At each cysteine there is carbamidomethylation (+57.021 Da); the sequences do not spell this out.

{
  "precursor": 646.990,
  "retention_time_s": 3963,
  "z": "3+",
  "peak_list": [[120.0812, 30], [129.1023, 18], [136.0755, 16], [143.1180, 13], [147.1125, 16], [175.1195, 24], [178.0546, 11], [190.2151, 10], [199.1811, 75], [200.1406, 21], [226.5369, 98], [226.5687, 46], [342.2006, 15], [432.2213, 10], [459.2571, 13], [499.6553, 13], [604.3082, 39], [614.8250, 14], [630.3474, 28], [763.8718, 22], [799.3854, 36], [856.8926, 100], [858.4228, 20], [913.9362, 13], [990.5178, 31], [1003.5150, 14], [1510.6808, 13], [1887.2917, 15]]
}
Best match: LIDAGFDIYVERDEQR
Probability correct: 90%
Close rivals: none found
PTMs: none | Chemical formula: C85H131N23O29 | Calculated monoisotopic mass: 1937.9483 Da | Matched intensity: 48% | Cleavages seen: 6 of 15 | Observed mass: 1937.948 Da | Stretches of unproven order: G5-D7, I8-D13, E14-Q15
Ions assigned: {"120.0812": "Imm-F", "136.0755": "Imm-Y", "175.1195": "y1", "199.1811": "a2", "342.2006": "b3", "432.2213": "y3", "604.3082": "y9^2+", "763.8718": "y12^2+", "799.3854": "y13^2+", "856.8926": "y14^2+"}

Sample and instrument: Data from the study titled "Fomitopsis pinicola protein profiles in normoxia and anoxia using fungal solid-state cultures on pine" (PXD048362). Sample from Fomitopsis pinicola. Protein digestion was performed with trypsin. MS used: Orbitrap Exploris 480.